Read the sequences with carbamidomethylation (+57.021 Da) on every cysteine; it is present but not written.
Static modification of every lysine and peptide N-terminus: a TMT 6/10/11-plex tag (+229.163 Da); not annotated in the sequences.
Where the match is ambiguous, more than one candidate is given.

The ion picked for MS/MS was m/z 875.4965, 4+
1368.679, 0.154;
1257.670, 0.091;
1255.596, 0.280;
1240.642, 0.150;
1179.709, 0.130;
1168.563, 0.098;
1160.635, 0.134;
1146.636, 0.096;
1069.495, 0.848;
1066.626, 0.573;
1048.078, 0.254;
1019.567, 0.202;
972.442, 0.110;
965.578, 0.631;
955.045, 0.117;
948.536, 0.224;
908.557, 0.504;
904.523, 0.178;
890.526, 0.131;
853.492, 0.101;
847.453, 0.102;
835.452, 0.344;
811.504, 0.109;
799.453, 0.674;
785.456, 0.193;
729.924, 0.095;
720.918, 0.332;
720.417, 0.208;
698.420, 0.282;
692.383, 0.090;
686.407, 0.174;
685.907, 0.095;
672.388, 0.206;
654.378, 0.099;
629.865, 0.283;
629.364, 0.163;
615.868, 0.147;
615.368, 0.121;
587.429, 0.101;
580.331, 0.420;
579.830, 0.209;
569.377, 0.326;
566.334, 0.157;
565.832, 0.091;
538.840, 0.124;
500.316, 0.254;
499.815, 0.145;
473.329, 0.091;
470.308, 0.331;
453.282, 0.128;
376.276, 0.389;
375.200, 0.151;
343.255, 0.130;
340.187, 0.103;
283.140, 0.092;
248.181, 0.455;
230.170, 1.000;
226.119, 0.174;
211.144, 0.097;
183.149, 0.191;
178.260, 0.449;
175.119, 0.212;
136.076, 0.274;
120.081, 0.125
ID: IGGAGSYIYEKPLTEGPQITGPIEVPVVR [0.98]
Calculated mass: 3497.9540 Da | Share of listed intensity explained: 52% | Backbone bonds with an ion: 19 of 28 | Observed mass: 3497.957 Da
Ion assignments:
175.119,y1
470.308,y4
569.377,y5
698.420,y6
811.504,y7
908.557,y8
965.578,y9
1066.626,y10
1179.709,y11
343.255,b1
672.388,b6
835.452,b7
948.536,b8
1240.642,b10
799.453,b11++
904.523,b13++
955.045,b14++
1019.567,b15++
1048.078,b16++
1160.635,b18++
453.282,y4-NH3
183.149,int PL-CO
211.144,int PL
226.119,int PQ
283.140,int GPQ
340.187,int PIE
136.076,Imm-Y
230.170,whole tag

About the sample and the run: The sample is from Cricetulus griseus. Digestion enzyme: trypsin. Fragmentation by HCD; spectra measured on Orbitrap Fusion Lumos.